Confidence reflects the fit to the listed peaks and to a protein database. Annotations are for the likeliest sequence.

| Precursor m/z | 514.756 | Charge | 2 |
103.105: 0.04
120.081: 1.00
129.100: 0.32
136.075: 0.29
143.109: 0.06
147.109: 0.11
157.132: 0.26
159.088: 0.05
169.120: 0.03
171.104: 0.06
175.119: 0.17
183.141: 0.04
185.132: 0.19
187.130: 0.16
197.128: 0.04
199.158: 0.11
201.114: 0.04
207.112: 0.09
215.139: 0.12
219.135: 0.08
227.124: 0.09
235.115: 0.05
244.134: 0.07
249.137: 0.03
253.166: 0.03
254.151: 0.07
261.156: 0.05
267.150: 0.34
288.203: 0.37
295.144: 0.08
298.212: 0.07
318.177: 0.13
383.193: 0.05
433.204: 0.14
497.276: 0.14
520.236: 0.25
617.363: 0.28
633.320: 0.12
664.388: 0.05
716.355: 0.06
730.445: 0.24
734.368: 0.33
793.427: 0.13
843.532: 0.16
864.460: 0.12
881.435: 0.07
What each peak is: y2 +NK (261.156); y3 +G (318.177); y4 +N[Deamidated] (433.204); y5 +S (520.236); y6 +L (633.320); y7 +T (734.368); y8 +F (881.435); b2 +FF (295.144); y7-H2O (716.355); a2 (267.150); imm(F) (120.081)
Best match: FFTLSN[Deamidated]GNK (prob. 99%)
Mods: deamidation on N6; Molecular formula: C47H69N11O15; Theoretical neutral mass: 1027.4975 Da; Backbone bonds with an ion: 7 of 8; Observed mass: 1027.497 Da; Residues whose order the peaks leave open: N8-K9

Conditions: The digestion used trypsin.